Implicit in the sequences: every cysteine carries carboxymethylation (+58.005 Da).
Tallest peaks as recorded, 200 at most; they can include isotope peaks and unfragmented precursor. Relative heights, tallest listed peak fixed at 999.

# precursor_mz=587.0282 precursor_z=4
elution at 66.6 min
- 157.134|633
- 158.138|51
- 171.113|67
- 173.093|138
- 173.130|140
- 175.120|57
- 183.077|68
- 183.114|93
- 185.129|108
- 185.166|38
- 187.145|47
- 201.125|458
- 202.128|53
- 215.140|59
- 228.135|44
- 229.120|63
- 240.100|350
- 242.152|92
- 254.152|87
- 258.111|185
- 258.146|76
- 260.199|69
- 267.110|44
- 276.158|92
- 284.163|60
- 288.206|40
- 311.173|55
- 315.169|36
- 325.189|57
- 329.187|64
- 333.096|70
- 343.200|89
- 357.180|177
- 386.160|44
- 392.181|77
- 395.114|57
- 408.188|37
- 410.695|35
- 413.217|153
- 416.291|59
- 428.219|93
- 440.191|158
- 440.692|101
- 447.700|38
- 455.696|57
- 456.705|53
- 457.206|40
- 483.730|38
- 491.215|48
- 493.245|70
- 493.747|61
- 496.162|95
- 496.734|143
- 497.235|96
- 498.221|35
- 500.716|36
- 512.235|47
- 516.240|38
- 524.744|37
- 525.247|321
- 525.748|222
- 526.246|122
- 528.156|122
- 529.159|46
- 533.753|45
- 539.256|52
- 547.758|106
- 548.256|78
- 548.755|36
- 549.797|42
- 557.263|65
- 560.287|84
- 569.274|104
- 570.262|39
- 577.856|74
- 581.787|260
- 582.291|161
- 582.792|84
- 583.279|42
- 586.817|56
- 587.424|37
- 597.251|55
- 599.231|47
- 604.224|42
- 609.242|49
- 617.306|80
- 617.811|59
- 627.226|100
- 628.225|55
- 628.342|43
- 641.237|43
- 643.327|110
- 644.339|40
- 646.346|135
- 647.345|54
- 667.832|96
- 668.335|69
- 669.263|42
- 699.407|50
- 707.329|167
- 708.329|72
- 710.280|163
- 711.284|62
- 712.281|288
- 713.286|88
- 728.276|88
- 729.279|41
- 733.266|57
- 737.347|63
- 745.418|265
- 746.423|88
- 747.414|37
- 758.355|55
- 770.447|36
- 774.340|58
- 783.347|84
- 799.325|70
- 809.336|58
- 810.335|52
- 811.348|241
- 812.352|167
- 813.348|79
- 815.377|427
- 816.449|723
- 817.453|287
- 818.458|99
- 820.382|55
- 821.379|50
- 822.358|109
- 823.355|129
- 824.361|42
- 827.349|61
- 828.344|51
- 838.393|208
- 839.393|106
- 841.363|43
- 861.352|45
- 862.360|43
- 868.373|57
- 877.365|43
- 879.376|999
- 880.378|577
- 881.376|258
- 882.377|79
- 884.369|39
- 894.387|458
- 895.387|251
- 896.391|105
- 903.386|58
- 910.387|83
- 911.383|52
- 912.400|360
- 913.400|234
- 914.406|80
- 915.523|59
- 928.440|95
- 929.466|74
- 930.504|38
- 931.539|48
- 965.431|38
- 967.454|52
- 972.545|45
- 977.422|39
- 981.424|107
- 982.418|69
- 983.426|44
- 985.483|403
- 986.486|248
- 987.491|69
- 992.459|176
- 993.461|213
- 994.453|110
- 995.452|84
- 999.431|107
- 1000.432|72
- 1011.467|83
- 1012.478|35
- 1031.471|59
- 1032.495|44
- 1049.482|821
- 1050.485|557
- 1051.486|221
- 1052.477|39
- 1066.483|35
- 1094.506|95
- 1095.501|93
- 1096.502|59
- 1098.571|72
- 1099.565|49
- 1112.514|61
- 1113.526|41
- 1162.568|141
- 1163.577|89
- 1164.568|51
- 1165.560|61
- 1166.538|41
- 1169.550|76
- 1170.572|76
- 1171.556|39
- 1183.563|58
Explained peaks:
| m/z | ion |
|---|---|
| 276.158 | y2 |
| 413.217 | y3 |
| 560.287 | y4 |
| 707.329 | y5 |
| 822.358 | y6 |
| 879.376 | y7 |
| 440.191 | y7(2+) |
| 992.459 | y8 |
| 496.734 | y8(2+) |
| 1049.482 | y9 |
| 525.247 | y9(2+) |
| 1162.568 | y10 |
| 581.787 | y10(2+) |
| 617.306 | y11(2+) |
| 667.832 | y12(2+) |
| 569.274 | y20(4+) |
| 185.129 | b2 |
| 597.251 | b5 |
| 712.281 | b6 |
| 811.348 | b7 |
| 912.400 | b8 |
| 1011.467 | b9 |
| 1112.514 | b10 |
| 1183.563 | b11 |
| 258.146 | y2-18 |
| 643.327 | y5-64 |
| 758.355 | y6-64 |
| 815.377 | y7-64 |
| 985.483 | y9-64 |
| 1031.471 | y9-18 |
| 493.245 | y9-64(2+) |
| 516.240 | y9-18(2+) |
| 1098.571 | y10-64 |
| 894.387 | b8-18 |
| 447.700 | b8-18(2+) |
| 993.461 | b9-18 |
| 1094.506 | b10-18 |
| 547.758 | b10-18(2+) |
| 583.279 | b11-18(2+) |
| 157.134 | a2 |
| 171.113 | internal IG |
| 173.093 | internal TA |
| 173.130 | internal VT-28 |
| 183.114 | internal VT-18 |
| 201.125 | internal VT |
| 228.135 | internal GIG |
| 242.152 | internal AIG |
| 267.110 | internal HE |
| 343.200 | internal TAIG |
| 528.156 | internal CNHD |
| 158.138 | a2 13C |
| 202.128 | internal VT 13C |
| 440.692 | y7(2+) 13C |
| 493.747 | y9-64(2+) 13C |
| 497.235 | y8(2+) 13C |
| 525.748 | y9(2+) 13C |
| 526.246 | y9(2+) 13C2 |
| 529.159 | internal CNHD 13C |
| 548.256 | b10-18(2+) 13C |
| 548.755 | b10-18(2+) 13C2 |
| 582.291 | y10(2+) 13C |
| 582.792 | y10(2+) 13C2 |
| 617.811 | y11(2+) 13C |
| 668.335 | y12(2+) 13C |
| 708.329 | y5 13C |
| 713.286 | b6 13C |
| 812.352 | b7 13C |
| 880.378 | y7 13C |
| 881.376 | y7 13C2 |
| 882.377 | y7 13C3 |
| 895.387 | b8-18 13C |
| 896.391 | b8-18 13C2 |
| 913.400 | b8 13C |
| 914.406 | b8 13C2 |
| 986.486 | y9-64 13C |
| 987.491 | y9-64 13C2 |
| 1012.478 | b9 13C |
| 1050.485 | y9 13C |
| 1051.486 | y9 13C2 |
| 1095.501 | b10-18 13C |
| 1096.502 | b10-18 13C2 |
| 1099.565 | y10-64 13C |
| 1113.526 | b10 13C |
| 1163.577 | y10 13C |
Top candidate: ALCNHDVTVTAIGIGDM(ox)FHEK (confidence 0.99)
Precursor mass error: +0.4 ppm
Matched intensity: 62%
Bonds covered: 17 of 20
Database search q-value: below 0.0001

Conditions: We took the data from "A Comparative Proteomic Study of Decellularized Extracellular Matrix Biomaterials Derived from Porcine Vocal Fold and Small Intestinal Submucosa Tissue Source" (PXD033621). The specimen is from Sus scrofa. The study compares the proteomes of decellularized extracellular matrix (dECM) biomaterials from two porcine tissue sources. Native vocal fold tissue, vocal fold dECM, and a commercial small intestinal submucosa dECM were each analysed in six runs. Experimental condition: material: vocal fold; treatment: decellularized. Proteins were cut into peptides with trypsin. Instrument = Orbitrap Fusion.